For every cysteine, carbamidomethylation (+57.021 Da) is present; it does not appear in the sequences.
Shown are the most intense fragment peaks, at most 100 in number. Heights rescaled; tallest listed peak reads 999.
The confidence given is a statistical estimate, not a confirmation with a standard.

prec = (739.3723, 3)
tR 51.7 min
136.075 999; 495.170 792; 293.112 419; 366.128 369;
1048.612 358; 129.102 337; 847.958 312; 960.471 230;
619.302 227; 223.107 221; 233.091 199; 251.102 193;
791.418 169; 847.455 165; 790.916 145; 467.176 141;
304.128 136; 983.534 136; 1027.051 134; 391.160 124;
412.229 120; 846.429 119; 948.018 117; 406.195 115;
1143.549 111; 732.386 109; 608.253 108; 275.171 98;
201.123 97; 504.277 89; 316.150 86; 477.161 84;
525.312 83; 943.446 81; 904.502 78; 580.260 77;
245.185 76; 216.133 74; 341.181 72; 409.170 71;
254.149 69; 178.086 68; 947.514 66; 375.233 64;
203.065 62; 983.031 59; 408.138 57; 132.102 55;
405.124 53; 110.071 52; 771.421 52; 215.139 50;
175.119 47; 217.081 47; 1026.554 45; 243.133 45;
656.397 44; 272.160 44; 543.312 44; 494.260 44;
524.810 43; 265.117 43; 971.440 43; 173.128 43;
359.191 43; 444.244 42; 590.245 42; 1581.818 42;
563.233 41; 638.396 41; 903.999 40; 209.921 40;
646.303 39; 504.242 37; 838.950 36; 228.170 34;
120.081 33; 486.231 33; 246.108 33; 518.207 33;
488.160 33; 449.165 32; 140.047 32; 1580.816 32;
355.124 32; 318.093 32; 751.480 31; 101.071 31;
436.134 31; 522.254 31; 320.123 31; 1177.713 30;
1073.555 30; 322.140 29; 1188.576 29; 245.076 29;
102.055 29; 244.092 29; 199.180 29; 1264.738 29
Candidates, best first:
* VKSEVLDEQDINNLDESLR - 99%
Precursor error: -0.8 ppm; Backbone bonds with an ion: 14 of 18
Fragment annotation: 101.071 Q immonium, 102.055 E immonium, 175.119 y1, 228.170 b2, 272.160 b5 2+, 375.233 y3, 444.244 b4, 504.277 y4, 543.312 b5, 619.302 y5, 656.397 b6, 732.386 y6, 771.421 b7, 846.429 y7, 943.446 y8-NH3, 960.471 y8, 1073.555 y9, 1143.549 b10, 1188.576 y10
Likely co-fragmented peptide: YSASIISDDSKPAELLLHGAK, charge 3, m/z 739.06; its peaks: 251.102 b2, 275.171 y3, 322.140 b3, 409.170 b4, 412.229 y4, 522.254 b5, 525.312 y5, 638.396 y6, 751.480 y7, 1048.612 y10, 1580.816 y15

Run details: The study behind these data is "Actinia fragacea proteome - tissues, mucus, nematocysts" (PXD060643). The sample was taken from Actinia fragacea. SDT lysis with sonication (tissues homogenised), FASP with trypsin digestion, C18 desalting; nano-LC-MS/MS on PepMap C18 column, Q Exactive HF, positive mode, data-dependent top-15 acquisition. The sample: extract: SDT buffer protein extract, trypsin digest. Cleaved with trypsin. These spectra were measured on Q Exactive HF.